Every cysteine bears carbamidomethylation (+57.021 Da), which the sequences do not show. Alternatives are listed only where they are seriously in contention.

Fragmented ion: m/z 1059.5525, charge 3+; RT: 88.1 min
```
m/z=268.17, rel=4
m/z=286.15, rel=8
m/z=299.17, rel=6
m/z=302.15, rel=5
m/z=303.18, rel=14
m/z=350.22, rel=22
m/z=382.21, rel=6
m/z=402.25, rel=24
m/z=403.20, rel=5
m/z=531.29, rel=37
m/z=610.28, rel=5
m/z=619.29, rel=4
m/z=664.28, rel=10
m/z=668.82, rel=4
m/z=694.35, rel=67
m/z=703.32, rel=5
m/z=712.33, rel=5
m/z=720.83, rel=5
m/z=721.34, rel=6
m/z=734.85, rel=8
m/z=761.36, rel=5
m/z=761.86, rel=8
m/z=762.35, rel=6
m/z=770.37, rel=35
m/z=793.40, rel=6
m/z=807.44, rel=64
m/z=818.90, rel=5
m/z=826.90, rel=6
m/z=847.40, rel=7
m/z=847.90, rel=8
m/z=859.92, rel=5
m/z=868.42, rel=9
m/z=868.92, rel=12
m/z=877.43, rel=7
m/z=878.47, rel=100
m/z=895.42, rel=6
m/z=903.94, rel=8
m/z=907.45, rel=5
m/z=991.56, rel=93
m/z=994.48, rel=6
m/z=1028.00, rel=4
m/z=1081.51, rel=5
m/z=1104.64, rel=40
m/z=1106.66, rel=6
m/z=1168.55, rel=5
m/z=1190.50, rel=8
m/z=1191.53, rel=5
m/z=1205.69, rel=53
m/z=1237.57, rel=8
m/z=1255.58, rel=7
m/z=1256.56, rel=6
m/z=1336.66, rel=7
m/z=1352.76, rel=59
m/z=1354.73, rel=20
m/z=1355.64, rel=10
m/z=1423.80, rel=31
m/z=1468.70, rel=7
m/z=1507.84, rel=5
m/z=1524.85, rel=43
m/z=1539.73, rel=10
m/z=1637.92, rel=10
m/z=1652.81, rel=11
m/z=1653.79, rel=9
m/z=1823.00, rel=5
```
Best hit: VIHPAM(+15.99)QGGSSSSVNALTAFTLIALYEVQR
Confidence: 0.99
Close rivals: none in contention
Calculated mass: 3175.6336 Da; Protein: Uncharacterized protein (DPMN_108715, A0A9D4K9F4); Position in protein: 1092-1121; Taxon: Dreissena polymorpha
Matched peaks:
internal-NAL 299.17
y2 303.18
b3 350.22
y3 402.25
y4 531.29
b13-H2O^2 619.29
b14-H2O^2 668.82
y5 694.35
b15^2 734.85
b16-H2O^2 761.36
b16-H2O^2 M+1 761.86
b16^2 770.37
b7 793.40
y6 807.44
b17^2 826.90
b18-H2O^2 868.42
b18-NH3^2 868.92
b18^2 877.43
y7 878.47
b19-H2O^2 903.94
b9 907.45
y8 991.56
b10 994.48
b21-H2O^2 1028.00
b11 1081.51
y9 1104.64
b12 1168.55
y10 1205.69
b13-H2O 1237.57
b13 1255.58
y11 1352.76
y12 1423.80
b15 1468.70
y13 1524.85
b16 1539.73
y14 1637.92
b17 1652.81
y16 1823.00

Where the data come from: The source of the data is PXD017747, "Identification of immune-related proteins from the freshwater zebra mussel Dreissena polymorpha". organism=Dreissena polymorpha. Enzyme: trypsin. The instrument was Q Exactive HF.